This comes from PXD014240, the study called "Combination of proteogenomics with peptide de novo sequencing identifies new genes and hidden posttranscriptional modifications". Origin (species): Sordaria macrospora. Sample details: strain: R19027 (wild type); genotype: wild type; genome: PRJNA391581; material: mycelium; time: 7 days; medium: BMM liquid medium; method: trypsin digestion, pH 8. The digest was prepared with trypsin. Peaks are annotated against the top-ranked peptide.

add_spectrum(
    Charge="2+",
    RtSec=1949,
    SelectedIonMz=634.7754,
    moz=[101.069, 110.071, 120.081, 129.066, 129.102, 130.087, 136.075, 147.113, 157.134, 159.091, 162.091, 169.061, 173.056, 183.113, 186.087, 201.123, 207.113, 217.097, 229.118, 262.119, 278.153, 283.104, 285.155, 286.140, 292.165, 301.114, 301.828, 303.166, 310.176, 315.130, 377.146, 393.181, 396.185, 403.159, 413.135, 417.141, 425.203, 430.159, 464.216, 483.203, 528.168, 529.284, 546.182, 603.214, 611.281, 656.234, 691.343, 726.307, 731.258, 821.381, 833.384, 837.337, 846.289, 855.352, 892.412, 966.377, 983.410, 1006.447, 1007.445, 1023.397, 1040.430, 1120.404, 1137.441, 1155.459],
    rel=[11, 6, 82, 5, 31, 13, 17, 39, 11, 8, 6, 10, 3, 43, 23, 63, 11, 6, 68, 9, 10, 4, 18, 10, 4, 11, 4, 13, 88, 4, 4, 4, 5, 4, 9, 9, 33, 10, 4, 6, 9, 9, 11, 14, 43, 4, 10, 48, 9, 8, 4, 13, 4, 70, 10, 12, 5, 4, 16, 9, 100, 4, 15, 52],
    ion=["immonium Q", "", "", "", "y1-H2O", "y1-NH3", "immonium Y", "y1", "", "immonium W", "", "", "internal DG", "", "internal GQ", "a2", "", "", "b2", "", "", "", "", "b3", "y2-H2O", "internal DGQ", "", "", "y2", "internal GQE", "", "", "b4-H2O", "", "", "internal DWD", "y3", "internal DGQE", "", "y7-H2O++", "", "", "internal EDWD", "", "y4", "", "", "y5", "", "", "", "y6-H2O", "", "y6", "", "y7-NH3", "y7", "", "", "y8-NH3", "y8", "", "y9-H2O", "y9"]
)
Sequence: LDGQEDWDYK (99%)
Calculated monoisotopic mass: 1267.5357 Da; Precursor mass error: +0.4 ppm; Explained intensity: 69%; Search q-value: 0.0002; Observed mass: 1267.536 Da; Cleavage: one end was not made by the enzyme; Stretches of unproven order: none